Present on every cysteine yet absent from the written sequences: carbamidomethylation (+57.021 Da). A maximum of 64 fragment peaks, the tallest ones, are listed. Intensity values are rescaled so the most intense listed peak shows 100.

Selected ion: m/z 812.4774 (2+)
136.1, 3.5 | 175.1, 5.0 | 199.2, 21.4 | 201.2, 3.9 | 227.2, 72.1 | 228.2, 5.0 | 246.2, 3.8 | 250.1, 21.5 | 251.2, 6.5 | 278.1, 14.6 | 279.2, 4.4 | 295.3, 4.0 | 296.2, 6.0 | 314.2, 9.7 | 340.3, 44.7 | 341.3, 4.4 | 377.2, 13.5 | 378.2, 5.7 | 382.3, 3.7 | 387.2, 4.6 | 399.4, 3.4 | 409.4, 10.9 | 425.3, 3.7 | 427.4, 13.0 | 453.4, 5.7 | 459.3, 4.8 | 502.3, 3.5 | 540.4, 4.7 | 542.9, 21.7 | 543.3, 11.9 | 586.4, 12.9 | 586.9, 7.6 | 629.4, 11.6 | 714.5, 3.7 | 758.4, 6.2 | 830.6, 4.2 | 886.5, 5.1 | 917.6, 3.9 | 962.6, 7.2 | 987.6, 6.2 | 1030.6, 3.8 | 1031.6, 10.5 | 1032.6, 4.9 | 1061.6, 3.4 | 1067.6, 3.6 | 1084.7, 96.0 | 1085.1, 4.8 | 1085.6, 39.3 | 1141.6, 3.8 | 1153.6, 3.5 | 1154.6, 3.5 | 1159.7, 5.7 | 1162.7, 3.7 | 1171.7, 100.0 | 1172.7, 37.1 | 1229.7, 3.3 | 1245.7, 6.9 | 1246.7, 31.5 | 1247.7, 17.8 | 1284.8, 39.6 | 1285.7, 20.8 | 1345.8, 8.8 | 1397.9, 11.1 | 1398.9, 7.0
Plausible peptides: {"ILIISPTQEGIGGVAR": "confident"}
Modifications: none | Formula: C72H126N20O22 | Theoretical neutral mass: 1622.9356 Da | Precursor error: +2.9 ppm | Cleavages seen: 11 of 15 | From protein: Glycosyl transferase group 1 (Nmar_0116, A9A155) | Position in protein: 3-18 | Residues whose order the peaks leave open: G10-I11, G12-V14
What each peak is:
136.1, 3.5 = unknown | 175.1, 5.0 = y1 | 199.2, 21.4 = a2 | 201.2, 3.9 = unknown | 227.2, 72.1 = b2 | 228.2, 5.0 = unknown | 246.2, 3.8 = y2 | 250.1, 21.5 = unknown | 251.2, 6.5 = unknown | 278.1, 14.6 = unknown | 279.2, 4.4 = unknown | 295.3, 4.0 = unknown | 296.2, 6.0 = unknown | 314.2, 9.7 = unknown | 340.3, 44.7 = b3 | 341.3, 4.4 = unknown | 377.2, 13.5 = unknown | 378.2, 5.7 = unknown | 382.3, 3.7 = unknown | 387.2, 4.6 = unknown | 399.4, 3.4 = unknown | 409.4, 10.9 = unknown | 425.3, 3.7 = unknown | 427.4, 13.0 = unknown | 453.4, 5.7 = b4 | 459.3, 4.8 = y5 | 502.3, 3.5 = unknown | 540.4, 4.7 = b5 | 542.9, 21.7 = y11 2+ | 543.3, 11.9 = unknown | 586.4, 12.9 = y12 2+ | 586.9, 7.6 = unknown | 629.4, 11.6 = y7 | 714.5, 3.7 = unknown | 758.4, 6.2 = y8 | 830.6, 4.2 = unknown | 886.5, 5.1 = y9 | 917.6, 3.9 = unknown | 962.6, 7.2 = unknown | 987.6, 6.2 = y10 | 1030.6, 3.8 = unknown | 1031.6, 10.5 = unknown | 1032.6, 4.9 = unknown | 1061.6, 3.4 = unknown | 1067.6, 3.6 = y11-NH3 | 1084.7, 96.0 = y11 | 1085.1, 4.8 = unknown | 1085.6, 39.3 = unknown | 1141.6, 3.8 = unknown | 1153.6, 3.5 = y12-H2O | 1154.6, 3.5 = unknown | 1159.7, 5.7 = unknown | 1162.7, 3.7 = unknown | 1171.7, 100.0 = y12 | 1172.7, 37.1 = y12 isotope | 1229.7, 3.3 = unknown | 1245.7, 6.9 = unknown | 1246.7, 31.5 = unknown | 1247.7, 17.8 = unknown | 1284.8, 39.6 = y13 | 1285.7, 20.8 = y13 isotope | 1345.8, 8.8 = unknown | 1397.9, 11.1 = y14 | 1398.9, 7.0 = y14 isotope

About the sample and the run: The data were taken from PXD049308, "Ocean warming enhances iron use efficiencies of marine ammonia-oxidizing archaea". Taxon: Nitrosopumilus maritimus SCM1. Sample details: strain: SCM1; material: whole cells; medium: trace metal clean medium with 1 mM ammonia. Enzymatic digestion was performed using trypsin. Mass spectrometer: Orbitrap Fusion. The fragment scans are low resolution (about ±0.5 m/z).